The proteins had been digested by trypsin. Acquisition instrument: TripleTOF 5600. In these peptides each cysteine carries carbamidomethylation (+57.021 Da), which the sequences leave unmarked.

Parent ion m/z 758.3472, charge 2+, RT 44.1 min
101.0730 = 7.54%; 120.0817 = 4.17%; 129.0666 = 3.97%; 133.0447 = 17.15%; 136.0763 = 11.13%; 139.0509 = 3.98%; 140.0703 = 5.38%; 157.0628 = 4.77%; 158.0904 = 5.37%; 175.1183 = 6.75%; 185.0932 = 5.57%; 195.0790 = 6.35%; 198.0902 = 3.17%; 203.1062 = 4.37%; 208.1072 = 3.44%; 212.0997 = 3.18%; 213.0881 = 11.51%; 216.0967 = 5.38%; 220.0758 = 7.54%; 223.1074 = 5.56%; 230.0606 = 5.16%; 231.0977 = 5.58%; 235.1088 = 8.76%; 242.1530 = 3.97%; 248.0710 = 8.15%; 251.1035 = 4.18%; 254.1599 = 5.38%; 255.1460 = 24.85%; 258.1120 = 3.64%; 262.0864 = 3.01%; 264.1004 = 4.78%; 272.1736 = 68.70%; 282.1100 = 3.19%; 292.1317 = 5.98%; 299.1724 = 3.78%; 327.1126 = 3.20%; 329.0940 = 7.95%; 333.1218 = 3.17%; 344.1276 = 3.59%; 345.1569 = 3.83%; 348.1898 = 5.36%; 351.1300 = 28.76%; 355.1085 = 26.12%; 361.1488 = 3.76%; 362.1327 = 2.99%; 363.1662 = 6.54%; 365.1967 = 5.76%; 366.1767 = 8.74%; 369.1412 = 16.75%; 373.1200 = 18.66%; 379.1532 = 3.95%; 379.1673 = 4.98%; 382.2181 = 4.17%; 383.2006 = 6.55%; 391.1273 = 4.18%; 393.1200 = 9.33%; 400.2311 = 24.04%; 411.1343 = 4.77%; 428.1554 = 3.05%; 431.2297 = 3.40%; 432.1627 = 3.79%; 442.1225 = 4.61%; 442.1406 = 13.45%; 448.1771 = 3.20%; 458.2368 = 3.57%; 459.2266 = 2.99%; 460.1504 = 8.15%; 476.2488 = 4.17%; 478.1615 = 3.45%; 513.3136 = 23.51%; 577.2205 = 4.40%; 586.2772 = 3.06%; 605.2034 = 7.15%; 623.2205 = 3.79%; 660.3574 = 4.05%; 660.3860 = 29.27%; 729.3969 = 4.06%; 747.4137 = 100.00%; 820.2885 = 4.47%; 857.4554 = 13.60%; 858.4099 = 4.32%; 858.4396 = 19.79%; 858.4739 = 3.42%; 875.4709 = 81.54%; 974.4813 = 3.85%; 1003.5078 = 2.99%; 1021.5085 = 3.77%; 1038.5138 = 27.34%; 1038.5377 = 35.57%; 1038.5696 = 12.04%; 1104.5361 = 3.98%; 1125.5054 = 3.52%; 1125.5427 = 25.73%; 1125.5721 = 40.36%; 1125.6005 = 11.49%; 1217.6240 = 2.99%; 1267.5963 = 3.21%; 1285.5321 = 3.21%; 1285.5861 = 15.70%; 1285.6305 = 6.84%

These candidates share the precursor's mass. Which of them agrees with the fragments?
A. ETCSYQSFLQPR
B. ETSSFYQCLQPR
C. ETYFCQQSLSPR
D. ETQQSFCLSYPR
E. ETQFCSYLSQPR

A, i.e. ETCSYQSFLQPR. b and y ions with a match: 13 for A, 6 for B, 4 for C, 4 for D and 5 for E.

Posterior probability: 99%
Annotation: 120.0817 [imm F], 133.0447 [imm C(cam)], 136.0763 [imm Y], 158.0904 [y1-17], 175.1183 [y1], 203.1062 [a2], 213.0881 [b2-18], 216.0967 [QS internal], 220.0758 [CS-28 internal], 223.1074 [SY-28 internal], 230.0606 [CS-18 internal], 231.0977 [b2], 235.1088 [SF internal], 248.0710 [CS internal], 251.1035 [SY internal], 254.1599 [y2-18], 255.1460 [y2-17], 262.0864 [TC internal], 272.1736 [y2], 292.1317 [YQ internal], 345.1569 [QSF-18 internal], 348.1898 [SFL internal], 363.1662 [QSF internal], 373.1200 [b3-18], 382.2181 [y3-18], 383.2006 [y3-17], 391.1273 [b3], 393.1200 [CSY-18 internal], 400.2311 [y3], 411.1343 [CSY internal], 460.1504 [b4-18], 476.2488 [QSFL internal], 478.1615 [b4], 513.3136 [y4], 623.2205 [b5-18], 660.3860 [y5], 729.3969 [y6-18], 747.4137 [y6], 857.4554 [y7-18], 858.4396 [y7-17], 875.4709 [y7], 1021.5085 [y8-17], 1038.5377 [y8], 1125.5721 [y9], 1267.5963 [y10-18], 1285.5861 [y10]